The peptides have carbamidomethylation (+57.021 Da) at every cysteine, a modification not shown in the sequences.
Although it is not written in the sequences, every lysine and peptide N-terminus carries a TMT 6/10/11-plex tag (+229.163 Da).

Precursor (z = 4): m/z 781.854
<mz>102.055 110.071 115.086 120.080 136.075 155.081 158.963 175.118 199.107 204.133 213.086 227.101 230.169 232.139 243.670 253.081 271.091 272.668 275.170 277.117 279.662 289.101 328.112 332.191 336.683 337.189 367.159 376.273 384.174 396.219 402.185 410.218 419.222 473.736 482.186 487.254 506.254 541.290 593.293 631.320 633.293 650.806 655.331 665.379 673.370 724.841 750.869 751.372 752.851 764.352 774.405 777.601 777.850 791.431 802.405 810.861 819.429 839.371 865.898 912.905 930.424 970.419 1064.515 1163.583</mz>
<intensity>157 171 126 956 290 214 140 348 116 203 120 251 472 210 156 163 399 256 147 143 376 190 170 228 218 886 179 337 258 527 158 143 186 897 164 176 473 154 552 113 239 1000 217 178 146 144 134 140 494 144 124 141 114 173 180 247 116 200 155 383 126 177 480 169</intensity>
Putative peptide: GRDNFPGPDDFGPEEGFDASDEAAR(+14.02)GR
Confidence in the match: leaning
Not ruled out: GRDNFPGPDDFGPEEGFDASDE(+14.02)AARGR [doubtful]
The doubt is over which residue is modified.
Organism: Mus musculus; Precursor neutral mass: 3123.387 Da
Peak assignments (best match):
* 175.118 = y1
* 232.139 = y2
* 272.668 = y5++
* 673.370 = y6
* 337.189 = y6++
* 473.736 = y9++
* 633.293 = y12++
* 810.861 = y15++
* 839.371 = y16++
* 912.905 = y17++
* 970.419 = y18++
* 279.662 = b3++
* 336.683 = b4++
* 819.429 = b5
* 410.218 = b5++
* 487.254 = b7++
* 593.293 = b9++
* 650.806 = b10++
* 752.851 = b12++
* 865.898 = b14++
* 930.424 = b15++
* 541.290 = b3-NH3
* 655.331 = b4-NH3
* 802.405 = b5-NH3
* 791.431 = a5
* 777.601 = precursor-NH3++++
* 155.081 = internal PG
* 199.107 = internal PE-CO
* 213.086 = internal PD
* 227.101 = internal PE
* 328.112 = internal PDD
* 367.159 = internal PGPD
* 482.186 = internal PGPDD
* 102.055 = imm. E
* 120.080 = imm. F
* 230.169 = cleaved tag
* 777.850 = precursor-NH3++++ isotope

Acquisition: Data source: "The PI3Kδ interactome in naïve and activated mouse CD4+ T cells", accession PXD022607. The sample originates from Mus musculus. Conditions of this sample: material: CD4+ T cell blasts; extract: streptavidin affinity purification; mixed: p110δ-AviTag vs control pull-down, unstimulated vs TCR-stimulated. The sample was digested using trypsin. The peptide ions were fragmented by HCD; the mass spectrometer was Q Exactive Plus.